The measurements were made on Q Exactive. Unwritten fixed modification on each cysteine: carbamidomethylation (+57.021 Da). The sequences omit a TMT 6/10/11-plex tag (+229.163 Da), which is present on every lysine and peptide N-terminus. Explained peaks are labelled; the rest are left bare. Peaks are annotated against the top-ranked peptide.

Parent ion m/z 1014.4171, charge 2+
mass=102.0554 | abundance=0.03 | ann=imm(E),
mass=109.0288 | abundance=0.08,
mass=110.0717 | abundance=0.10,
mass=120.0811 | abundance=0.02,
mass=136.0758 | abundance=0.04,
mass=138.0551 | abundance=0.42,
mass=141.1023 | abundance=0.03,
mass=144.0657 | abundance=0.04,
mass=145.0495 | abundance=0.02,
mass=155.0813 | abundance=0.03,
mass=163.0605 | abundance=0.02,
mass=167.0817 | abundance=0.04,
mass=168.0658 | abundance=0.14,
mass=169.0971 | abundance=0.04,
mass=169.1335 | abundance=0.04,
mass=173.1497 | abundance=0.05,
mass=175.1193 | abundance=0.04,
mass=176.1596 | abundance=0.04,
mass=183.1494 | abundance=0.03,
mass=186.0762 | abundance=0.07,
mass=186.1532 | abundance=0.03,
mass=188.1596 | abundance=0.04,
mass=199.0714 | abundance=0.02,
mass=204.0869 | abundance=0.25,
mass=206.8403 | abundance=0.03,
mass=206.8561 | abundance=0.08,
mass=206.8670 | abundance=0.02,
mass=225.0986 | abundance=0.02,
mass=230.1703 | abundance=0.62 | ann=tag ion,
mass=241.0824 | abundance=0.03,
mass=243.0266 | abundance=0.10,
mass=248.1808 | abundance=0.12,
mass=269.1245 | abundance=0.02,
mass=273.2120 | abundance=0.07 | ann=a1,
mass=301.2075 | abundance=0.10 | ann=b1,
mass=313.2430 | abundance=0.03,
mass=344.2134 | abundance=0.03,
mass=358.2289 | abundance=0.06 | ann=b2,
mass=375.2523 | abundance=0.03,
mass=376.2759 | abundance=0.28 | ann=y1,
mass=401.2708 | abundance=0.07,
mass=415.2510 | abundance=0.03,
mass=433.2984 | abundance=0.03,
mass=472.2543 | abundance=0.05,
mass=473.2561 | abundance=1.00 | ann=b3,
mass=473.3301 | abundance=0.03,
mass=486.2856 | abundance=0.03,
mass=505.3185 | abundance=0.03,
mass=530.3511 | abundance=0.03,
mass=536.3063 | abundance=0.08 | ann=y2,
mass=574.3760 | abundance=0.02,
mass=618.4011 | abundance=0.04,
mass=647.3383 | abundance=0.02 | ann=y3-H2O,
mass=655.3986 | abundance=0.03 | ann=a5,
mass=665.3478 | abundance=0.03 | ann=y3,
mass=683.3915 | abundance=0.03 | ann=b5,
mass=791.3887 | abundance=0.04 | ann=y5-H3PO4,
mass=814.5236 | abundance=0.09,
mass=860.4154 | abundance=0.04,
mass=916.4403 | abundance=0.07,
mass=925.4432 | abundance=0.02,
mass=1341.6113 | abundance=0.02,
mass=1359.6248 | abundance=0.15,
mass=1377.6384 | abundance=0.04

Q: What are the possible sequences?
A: AGDPLCES[Phospho]GS[Phospho]ECK [secure]

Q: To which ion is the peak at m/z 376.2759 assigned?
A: The identity of the m/z 376.2759 peak is y1: the last residue (K), charge 1+.

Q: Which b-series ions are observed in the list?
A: b1, b2, b3 and b5.

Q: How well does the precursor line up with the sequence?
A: m/z calculated: 1014.4165. Resulting error: +0.6 ppm.